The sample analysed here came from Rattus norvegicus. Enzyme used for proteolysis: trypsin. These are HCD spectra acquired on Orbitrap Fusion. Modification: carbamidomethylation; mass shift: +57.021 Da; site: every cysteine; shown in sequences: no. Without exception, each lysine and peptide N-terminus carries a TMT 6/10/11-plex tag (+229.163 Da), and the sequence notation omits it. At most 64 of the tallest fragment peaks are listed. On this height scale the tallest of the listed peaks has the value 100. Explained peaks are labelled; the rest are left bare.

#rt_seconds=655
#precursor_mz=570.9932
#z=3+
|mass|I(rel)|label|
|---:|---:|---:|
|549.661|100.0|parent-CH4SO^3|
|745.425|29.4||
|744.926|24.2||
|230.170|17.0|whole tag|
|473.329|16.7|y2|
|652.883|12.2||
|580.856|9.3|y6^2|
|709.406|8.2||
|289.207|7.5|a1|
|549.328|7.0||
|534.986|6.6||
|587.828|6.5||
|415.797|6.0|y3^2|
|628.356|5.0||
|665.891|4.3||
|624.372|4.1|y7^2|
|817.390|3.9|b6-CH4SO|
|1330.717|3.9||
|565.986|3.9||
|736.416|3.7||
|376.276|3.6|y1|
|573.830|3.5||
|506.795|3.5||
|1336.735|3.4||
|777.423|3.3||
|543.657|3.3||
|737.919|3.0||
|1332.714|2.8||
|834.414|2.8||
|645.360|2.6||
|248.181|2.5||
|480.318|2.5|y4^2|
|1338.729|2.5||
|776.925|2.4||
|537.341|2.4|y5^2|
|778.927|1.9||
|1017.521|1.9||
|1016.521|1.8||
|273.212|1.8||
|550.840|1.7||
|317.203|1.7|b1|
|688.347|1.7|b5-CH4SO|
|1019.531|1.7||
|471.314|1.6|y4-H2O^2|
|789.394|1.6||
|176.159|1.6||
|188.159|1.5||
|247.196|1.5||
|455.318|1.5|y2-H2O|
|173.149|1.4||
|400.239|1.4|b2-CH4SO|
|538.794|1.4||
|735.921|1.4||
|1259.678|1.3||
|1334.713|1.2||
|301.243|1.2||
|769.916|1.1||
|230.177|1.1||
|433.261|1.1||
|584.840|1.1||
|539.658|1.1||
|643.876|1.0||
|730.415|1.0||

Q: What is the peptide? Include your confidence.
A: SM[Oxidation]SSNEKPK (0.99)